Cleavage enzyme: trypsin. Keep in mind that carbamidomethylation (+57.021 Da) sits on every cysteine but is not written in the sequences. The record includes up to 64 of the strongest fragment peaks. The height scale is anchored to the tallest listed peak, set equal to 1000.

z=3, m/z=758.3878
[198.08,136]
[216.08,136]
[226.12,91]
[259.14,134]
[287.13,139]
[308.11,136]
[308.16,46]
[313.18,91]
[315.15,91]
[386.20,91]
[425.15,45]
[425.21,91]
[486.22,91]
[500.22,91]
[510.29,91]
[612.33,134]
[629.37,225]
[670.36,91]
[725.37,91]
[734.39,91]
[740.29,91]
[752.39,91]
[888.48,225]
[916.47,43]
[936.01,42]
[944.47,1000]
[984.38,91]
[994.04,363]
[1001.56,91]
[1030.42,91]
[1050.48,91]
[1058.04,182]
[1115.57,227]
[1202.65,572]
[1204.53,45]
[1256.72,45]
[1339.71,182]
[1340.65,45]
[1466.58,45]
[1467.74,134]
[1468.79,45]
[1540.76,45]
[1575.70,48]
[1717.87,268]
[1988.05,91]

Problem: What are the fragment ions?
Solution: b3-H2O at 198.08; a4 at 259.14; b4 at 287.13; b5 at 386.20; b6-H2O at 425.21; y5-NH3 at 612.33; y5 at 629.37; y11²⁺ at 670.36; y13-H2O²⁺ at 725.37; y13²⁺ at 734.39; parent-H2O³⁺ at 752.39; y7 at 888.48; b11-H2O at 916.47; y17²⁺ at 944.47; y18²⁺ at 994.04; y8 at 1001.56; y20²⁺ at 1058.04; y9 at 1115.57; y10 at 1202.65; y11 at 1339.71; y13 at 1467.74; y15 at 1717.87

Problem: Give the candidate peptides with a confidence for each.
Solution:
- ASGAVGLSYGAHSNLCVNQIVR - almost certain, 99%

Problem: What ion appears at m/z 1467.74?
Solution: At m/z 1467.74: y13, corresponding to the last 13 residues (GAHSNLCVNQIVR), charge 1+.

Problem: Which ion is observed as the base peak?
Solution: What appears at m/z 944.47 is y17²⁺, namely the last 17 residues (GLSYGAHSNLCVNQIVR), charge 2+.

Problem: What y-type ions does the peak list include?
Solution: y5, y7, y8, y9, y10, y11, y13, y15, y17, y18 and y20.

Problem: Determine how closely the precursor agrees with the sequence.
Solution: The computed m/z is 758.3867; the error is therefore +1.5 ppm.